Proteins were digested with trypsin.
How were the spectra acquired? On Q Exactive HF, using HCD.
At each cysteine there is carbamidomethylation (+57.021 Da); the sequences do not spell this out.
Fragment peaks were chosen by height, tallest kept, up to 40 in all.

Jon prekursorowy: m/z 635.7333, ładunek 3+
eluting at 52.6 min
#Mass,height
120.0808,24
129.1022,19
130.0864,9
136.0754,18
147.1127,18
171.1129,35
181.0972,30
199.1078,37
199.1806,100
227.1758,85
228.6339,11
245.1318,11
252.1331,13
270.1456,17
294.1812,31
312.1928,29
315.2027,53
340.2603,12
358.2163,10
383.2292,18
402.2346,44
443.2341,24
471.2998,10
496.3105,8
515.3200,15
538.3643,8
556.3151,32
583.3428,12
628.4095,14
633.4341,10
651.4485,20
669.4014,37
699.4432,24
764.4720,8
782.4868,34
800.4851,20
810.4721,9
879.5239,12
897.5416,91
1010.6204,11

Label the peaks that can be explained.
147.1127: y1+; 315.2027: y3+; 402.2346: y4+; 515.3200: y5+; 628.4095: y6+; 699.4432: y7+; 800.4851: y8+; 897.5416: y9+; 1010.6204: y10+; 227.1758: b2+; 340.2603: b3+; 538.3643: b5+; 651.4485: b6+; 782.4868: b7+; 129.1022: y1-H2O+; 130.0864: y1-NH3+; 879.5239: y9-H2O+; 633.4341: b6-H2O+; 764.4720: b7-H2O+; 199.1806: a2+; 171.1129: internal PT-CO; 181.0972: internal PT-H2O; 199.1078: internal PT; 245.1318: internal IM; 252.1331: internal PTA-H2O; 270.1456: internal PTA; 294.1812: internal LPT-H2O; 312.1928: internal LPT; 358.2163: internal IML; 383.2292: internal LPTA; 443.2341: internal PTIM; 471.2998: internal IMLL; 496.3105: internal PTALL; 556.3151: internal PTIML; 583.3428: internal PTALLS; 669.4014: internal PTIMLL

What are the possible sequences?
  IILPTIMLLPTALLSPAK, probability 99%